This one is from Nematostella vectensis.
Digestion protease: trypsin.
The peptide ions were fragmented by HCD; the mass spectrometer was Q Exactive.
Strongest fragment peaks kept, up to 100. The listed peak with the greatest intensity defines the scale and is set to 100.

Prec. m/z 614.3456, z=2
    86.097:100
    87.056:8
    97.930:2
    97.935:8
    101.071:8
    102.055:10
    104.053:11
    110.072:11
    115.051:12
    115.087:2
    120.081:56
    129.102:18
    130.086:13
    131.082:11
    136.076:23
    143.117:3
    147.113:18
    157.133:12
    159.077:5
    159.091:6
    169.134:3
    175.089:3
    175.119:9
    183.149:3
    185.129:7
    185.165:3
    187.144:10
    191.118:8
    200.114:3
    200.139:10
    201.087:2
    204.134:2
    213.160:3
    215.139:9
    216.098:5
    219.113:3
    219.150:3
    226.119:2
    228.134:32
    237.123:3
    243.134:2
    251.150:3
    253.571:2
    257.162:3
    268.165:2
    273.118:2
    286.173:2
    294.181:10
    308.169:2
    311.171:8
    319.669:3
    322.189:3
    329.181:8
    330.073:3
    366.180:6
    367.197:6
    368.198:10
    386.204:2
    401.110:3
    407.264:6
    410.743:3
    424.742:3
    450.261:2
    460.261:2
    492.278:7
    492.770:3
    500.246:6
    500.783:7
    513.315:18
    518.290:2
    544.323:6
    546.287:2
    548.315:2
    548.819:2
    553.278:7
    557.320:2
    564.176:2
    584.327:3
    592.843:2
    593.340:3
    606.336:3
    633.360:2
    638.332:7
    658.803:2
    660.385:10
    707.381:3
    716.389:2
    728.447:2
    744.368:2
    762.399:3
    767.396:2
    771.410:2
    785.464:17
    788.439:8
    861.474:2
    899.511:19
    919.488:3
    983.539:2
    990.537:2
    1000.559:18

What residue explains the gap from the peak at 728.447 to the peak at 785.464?
Here the gap is 57.017, a match for glycine (G) with its residue mass of 57.021.

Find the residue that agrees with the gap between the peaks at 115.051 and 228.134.
The gap comes to 113.083. The residue that fits is leucine or isoleucine (L/I), residue mass 113.084.

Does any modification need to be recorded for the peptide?
Yes, carbamylation on the N-terminus.

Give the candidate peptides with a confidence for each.
[Carbamyl]-ALTNGIAHLFK
How sure: 0.85
Also possible: none

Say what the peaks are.
86.10 (imm(L/I)), 87.06 (a1), 110.07 (imm(H)), 115.05 (b1), 120.08 (imm(F)), 129.10 (y1-18), 130.09 (y1-17), 147.11 (y1), 157.13 (IA-28 internal), 185.13 (IA internal), 187.14 (LT-28 internal), 200.14 (a2), 215.14 (LT internal), 216.10 (TN internal), 228.13 (b2), 251.15 (HL internal), 273.12 (TNG internal), 294.18 (y2), 311.17 (b3-18), 322.19 (IAH internal), 329.18 (b3), 386.20 (LTNG internal), 407.26 (y3), 450.26 (y8^2), 500.25 (b5), 500.78 (y9^2), 544.32 (y4), 548.32 (y10-18^2), 548.82 (y10-18^2 isotope), 557.32 (y10^2), 728.45 (y6), 785.46 (y7), 899.51 (y8), 983.54 (y9-17), 1000.56 (y9)

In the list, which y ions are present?
y1, y2, y3, y4, y6, y7, y8, y9 and y10.

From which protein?
Dihydrolipoyl dehydrogenase (NEMVEDRAFT_v1g177276, A7RFT6), residues 135 to 145.